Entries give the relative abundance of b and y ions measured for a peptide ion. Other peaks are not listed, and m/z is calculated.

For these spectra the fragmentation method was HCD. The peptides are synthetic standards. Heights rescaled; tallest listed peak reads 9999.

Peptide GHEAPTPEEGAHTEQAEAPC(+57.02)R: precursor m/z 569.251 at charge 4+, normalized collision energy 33
(175.1190 2920) "y1"
(195.0876 3073) "b2"
(216.6048 1664) "y3^2+"
(246.6137 1384) "b5^2+"
(252.1234 746) "y4^2+"
(324.1302 3964) "b3"
(335.1496 1223) "y2"
(395.1674 7914) "b4"
(432.2024 9999) "y3"
(492.2201 2270) "b5"
(503.2395 7172) "y4"
(561.2460 7494) "y15^3+"
(593.2678 6752) "b6"
(599.7671 1175) "y10^2+"
(632.2820 5165) "y5"
(647.2854 1081) "b19^3+"
(663.7964 1766) "y12^2+"
(703.3192 2895) "y6"
(722.3104 2170) "b14^2+"
(728.3177 4035) "y13^2+"
(786.3397 2438) "b15^2+"
(792.8390 2043) "y14^2+"
(821.8582 1296) "b16^2+"
(831.3777 1180) "y7"
(841.3654 3635) "y15^2+"
(886.3795 965) "b17^2+"
(960.4203 1756) "y8"
(1061.4680 873) "y9"

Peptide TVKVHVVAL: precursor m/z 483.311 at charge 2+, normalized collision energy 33
(132.1019 3979) "y1"
(201.1234 3791) "b2"
(203.1390 5756) "y2"
(283.1765 3061) "b5^2+"
(302.2074 365) "y3"
(329.2183 219) "b3"
(332.7107 5292) "b6^2+"
(382.2449 1839) "b7^2+"
(383.2527 395) "y7^2+"
(417.7634 1199) "b8^2+"
(428.2867 1141) "b4"
(432.7869 272) "y8^2+"
(538.3348 1105) "y5"
(565.3456 9999) "b5"
(637.4032 740) "y6"
(664.4141 6464) "b6"
(763.4825 1902) "b7"
(765.4981 3325) "y7"
(834.5196 542) "b8"

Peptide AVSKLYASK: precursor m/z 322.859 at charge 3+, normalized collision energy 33
(147.1128 9999) "y1"
(171.1128 2553) "b2"
(234.1448 6508) "y2"
(250.1656 209) "b5^2+"
(258.1448 260) "b3"
(305.1819 5878) "y3"
(355.2158 546) "y6^2+"
(386.2398 303) "b4"
(398.7318 324) "y7^2+"
(468.2453 3991) "y4"
(499.3239 419) "b5"
(581.3293 5131) "y5"
(709.4243 503) "y6"
(796.4564 712) "y7"

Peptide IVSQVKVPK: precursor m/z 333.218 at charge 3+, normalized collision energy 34
(147.1128 3269) "y1"
(213.1598 520) "b2"
(244.1656 9999) "y2"
(343.2340 1710) "y3"
(393.2476 1805) "y7^2+"
(471.3289 1151) "y4"
(570.3973 2279) "y5"
(698.4559 296) "y6"
(785.4880 1091) "y7"

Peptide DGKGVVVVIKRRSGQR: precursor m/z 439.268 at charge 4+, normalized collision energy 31
(173.0557 99) "b2"
(175.1190 205) "y1"
(296.5143 16) "y7^3+"
(301.1506 56) "b3"
(302.1697 56) "y5^2+"
(334.2090 31) "y8^3+"
(358.1721 89) "b4"
(360.1990 24) "y3"
(367.2318 75) "y9^3+"
(400.2545 188) "y10^3+"
(433.2773 1126) "y11^3+"
(436.6139 30) "b12^3+"
(444.2677 67) "y7^2+"
(447.2310 97) "y4"
(457.2405 200) "b5"
(465.6245 20) "b13^3+"
(466.3002 757) "y12^3+"
(485.3073 9999) "y13^3+"
(500.8098 128) "y8^2+"
(527.3179 53) "b15^3+"
(528.0056 606) "y14^3+"
(547.0128 423) "y15^3+"
(550.3440 380) "y9^2+"
(556.3090 175) "b6"
(599.8782 249) "y10^2+"
(649.4124 351) "y11^2+"
(655.3774 65) "b7"
(727.4573 113) "y13^2+"
(754.4457 19) "b8"

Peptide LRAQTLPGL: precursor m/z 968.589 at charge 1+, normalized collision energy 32
(270.1924 1048) "b2"
(286.1761 2345) "y3"
(341.2296 950) "b3"
(399.2602 936) "y4"
(570.3358 1774) "b5"
(683.4199 3137) "b6"
(837.4941 834) "b8"
(855.5047 9999) "y8"

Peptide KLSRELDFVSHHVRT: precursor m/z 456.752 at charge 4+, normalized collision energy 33
(120.0655 4941) "y1"
(242.1863 571) "b2"
(256.6506 4014) "y4^2+"
(276.1666 909) "y2"
(325.1801 2031) "y5^2+"
(368.6961 1588) "y6^2+"
(375.2350 2803) "y3"
(418.2303 994) "y7^2+"
(491.7645 1468) "y8^2+"
(495.2744 1028) "b8^2+"
(512.2939 6134) "y4"
(528.2744 3788) "y13^3+"
(549.2780 1108) "y9^2+"
(565.9691 9999) "y14^3+"
(568.9813 857) "b14^3+"
(588.3246 408) "b10^2+"
(649.3528 1478) "y5"
(736.3849 2772) "y6"
(842.4730 464) "b7"

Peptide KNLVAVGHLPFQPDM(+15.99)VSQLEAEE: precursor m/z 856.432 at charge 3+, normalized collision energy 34
(148.0604 9999) "y1"
(277.1030 2915) "y2"
(348.1401 2614) "y3"
(356.2292 1059) "b3"
(410.2454 2763) "b8^2+"
(455.2976 1312) "b4"
(466.7874 1648) "b9^2+"
(477.1827 461) "y4"
(526.3348 1670) "b5"
(588.8480 1543) "b11^2+"
(625.4032 1717) "b6"
(652.8773 9301) "b12^2+"
(682.4246 552) "b7"
(758.9172 3340) "b14^2+"
(819.4835 2029) "b8"
(832.4349 6284) "b15^2+"
(881.9691 2990) "b16^2+"
(925.4851 1817) "b17^2+"
(932.5676 6489) "b9"
(989.5144 1972) "b18^2+"
(1176.6888 1044) "b11"
(1210.6176 536) "b22^2+"
(1304.7473 2961) "b12"